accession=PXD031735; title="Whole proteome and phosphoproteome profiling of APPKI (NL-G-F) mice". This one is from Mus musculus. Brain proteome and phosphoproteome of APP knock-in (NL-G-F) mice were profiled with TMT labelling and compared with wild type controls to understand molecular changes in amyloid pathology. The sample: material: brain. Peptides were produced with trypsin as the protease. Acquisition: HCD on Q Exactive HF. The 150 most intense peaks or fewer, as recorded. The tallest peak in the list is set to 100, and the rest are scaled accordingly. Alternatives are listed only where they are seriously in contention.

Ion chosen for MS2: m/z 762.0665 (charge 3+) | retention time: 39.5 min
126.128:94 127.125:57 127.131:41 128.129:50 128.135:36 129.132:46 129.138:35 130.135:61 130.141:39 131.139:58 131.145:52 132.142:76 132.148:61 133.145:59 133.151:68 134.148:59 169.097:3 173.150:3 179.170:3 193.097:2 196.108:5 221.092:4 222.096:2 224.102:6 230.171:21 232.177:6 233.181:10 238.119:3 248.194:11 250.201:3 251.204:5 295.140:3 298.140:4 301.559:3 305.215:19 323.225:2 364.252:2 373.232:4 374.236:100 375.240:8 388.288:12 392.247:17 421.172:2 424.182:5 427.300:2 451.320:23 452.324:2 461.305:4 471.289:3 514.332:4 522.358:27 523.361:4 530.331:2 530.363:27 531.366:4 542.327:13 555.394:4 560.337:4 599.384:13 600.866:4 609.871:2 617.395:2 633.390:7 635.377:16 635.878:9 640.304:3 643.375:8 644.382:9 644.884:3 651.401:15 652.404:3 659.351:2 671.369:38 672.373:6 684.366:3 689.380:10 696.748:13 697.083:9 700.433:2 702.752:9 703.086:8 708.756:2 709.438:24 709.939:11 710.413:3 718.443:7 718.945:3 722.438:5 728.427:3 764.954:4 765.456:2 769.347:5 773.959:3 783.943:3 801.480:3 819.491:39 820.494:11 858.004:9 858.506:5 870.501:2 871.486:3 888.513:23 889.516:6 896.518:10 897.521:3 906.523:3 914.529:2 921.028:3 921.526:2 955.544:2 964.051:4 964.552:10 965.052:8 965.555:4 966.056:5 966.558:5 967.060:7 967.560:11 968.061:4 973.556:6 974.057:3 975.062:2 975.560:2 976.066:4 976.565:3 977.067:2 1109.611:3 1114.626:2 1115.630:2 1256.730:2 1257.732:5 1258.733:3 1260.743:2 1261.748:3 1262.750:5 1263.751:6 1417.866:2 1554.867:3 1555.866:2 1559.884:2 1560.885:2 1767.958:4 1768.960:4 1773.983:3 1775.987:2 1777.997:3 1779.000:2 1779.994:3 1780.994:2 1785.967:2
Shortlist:
1. [TMTpro]-S[Phospho]PAEPK[TMTpro]S[Phospho]PAEAK[TMTpro] 0.99
Modifications: a TMTpro tag on the N-terminus, phosphorylation on S1, a TMTpro tag on K6, phosphorylation on S7 and a TMTpro tag on K12
Molecular formula: C76[13C]21H163N17[15N]6O34P2
Explained intensity: 66%
From protein: Neurofilament heavy polypeptide (Nefh, P19246)
Taxon: Mus musculus
Residues whose order the peaks leave open: S1-A3, P5-S7
Assigned peaks:
  451.320 y1
  522.358 y2
  651.401 y3
  722.438 y4
  819.491 y5
  640.304 b3
  769.347 b4
  633.390 y3-18
  801.480 y5-18
  888.513 y6-98
  1417.866 y8-98
  709.438 y8-98^2
  773.959 y9-98^2
  858.004 y11-98^2
  471.289 b2-98
  542.327 b3-98
  671.369 b4-98
  600.866 b6-98^2
  684.366 b7-98^2
  298.140 PAE internal
  305.215 intact tag
  126.128 reporter
  127.125 reporter
  127.131 reporter
  128.129 reporter
  128.135 reporter
  129.132 reporter
  129.138 reporter
  130.135 reporter
  130.141 reporter
  131.139 reporter
  131.145 reporter
  132.142 reporter
  132.148 reporter
  133.145 reporter
  133.151 reporter
  134.148 reporter
  452.324 y1 M+1
  523.361 y2 M+1
  652.404 y3 M+1
  672.373 b4-98 M+1
  709.939 y8-98^2 M+1
  820.494 y5 M+1
  858.506 y11-98^2 M+1
  889.516 y6-98 M+1